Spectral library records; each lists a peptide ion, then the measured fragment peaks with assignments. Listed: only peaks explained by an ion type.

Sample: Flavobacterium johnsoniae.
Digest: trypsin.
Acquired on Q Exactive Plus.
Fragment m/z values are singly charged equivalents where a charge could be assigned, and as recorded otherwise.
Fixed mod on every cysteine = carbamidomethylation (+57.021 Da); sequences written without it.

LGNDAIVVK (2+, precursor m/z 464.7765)
72.081 ... 116 imm. V
84.081 ... 73 imm. K-NH3
86.097 ... 1000 imm. L/I
87.056 ... 52 imm. N
129.102 ... 102 y1-H2O
130.086 ... 39 y1-NH3
143.118 ... 44 a2
147.112 ... 109 y1
171.113 ... 101 b2
246.180 ... 85 y2
284.196 ... 15 internal AIV
300.156 ... 20 internal DAI
345.249 ... 86 y3
399.226 ... 28 y8-H2O^2
454.191 ... 26 b5-NH3
458.335 ... 42 y4
471.219 ... 33 b5
529.368 ... 47 y5
644.399 ... 37 y6
758.438 ... 58 y7
815.461 ... 306 y8
Probability correct: 0.99

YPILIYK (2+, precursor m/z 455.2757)
70.066 ... 480 imm. P
84.081 ... 131 imm. K-NH3
86.097 ... 285 imm. L/I
129.102 ... 206 y1-H2O
130.086 ... 68 y1-NH3
136.075 ... 1000 imm. Y
147.112 ... 133 y1
183.149 ... 245 internal PI-CO
211.143 ... 105 internal PI
227.174 ... 68 internal IL
233.127 ... 76 a2
261.122 ... 46 b2
292.165 ... 39 y2-H2O
310.174 ... 200 y2
324.226 ... 237 internal PIL
423.260 ... 124 y3
437.308 ... 58 internal PILI
487.291 ... 29 b4
536.341 ... 262 y4
649.427 ... 186 y5
746.478 ... 855 y6
Probability correct: 0.99

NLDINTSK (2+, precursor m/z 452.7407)
74.061 ... 97 imm. T
84.081 ... 331 imm. K-NH3
86.097 ... 871 imm. L/I
87.056 ... 159 a1
88.040 ... 477 imm. D
129.102 ... 254 y1-H2O
130.086 ... 121 y1-NH3
147.113 ... 342 y1
200.139 ... 1000 a2
201.124 ... 149 internal LD-CO
211.107 ... 46 b2-NH3
228.134 ... 195 b2
229.118 ... 87 internal LD
234.145 ... 113 y2
335.192 ... 94 y3
343.163 ... 53 b3
449.236 ... 195 y4
562.319 ... 287 y5
659.335 ... 97 y6-H2O
677.345 ... 664 y6
Probability correct: 0.99